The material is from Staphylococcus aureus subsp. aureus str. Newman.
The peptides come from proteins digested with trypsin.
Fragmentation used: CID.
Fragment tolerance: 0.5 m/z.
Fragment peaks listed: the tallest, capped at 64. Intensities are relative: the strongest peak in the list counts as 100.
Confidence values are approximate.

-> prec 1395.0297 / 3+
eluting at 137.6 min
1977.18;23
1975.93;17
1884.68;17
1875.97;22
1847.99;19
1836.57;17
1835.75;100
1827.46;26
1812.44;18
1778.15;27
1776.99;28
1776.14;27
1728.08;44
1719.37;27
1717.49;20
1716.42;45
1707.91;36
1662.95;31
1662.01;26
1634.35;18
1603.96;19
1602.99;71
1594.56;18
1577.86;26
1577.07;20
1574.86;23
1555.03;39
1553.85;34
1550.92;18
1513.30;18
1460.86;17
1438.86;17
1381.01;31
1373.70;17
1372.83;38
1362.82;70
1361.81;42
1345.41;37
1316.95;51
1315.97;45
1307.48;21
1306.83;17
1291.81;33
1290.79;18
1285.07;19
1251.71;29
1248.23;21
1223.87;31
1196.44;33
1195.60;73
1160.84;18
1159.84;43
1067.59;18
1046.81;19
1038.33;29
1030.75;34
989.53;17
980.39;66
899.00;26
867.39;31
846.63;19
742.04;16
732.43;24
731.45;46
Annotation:
731.45  y5
732.43  y5 M+1
846.63  y6
867.39  b8
980.39  b9
1030.75  y8
1038.33  y17^2
1067.59  b10
1159.84  y9
1160.84  y9 M+1
1223.87  y31^3
1251.71  y21^2
1290.79  y10
1291.81  b12-18
1306.83  y22-18^2
1315.97  y22^2
1361.81  y11
1438.86  b13
1460.86  y12
1553.85  b14
1555.03  b14 M+1
1574.86  y13
1662.01  y14
1662.95  y14 M+1
1847.99  y15
1975.93  y16
Best hit: VTNSITHNISQNEDKISQVVQWSNVAMEIADKWQNR
Probability: 0.99
Modified residues: none
Chemical formula: C179H284N54O60S
Intensity explained: 40%
Observed mass: 4182.067 Da
Stretches of unproven order: V1-I5, T6-N8, Q11-E13, I16-V19, I29-A30, K32-R36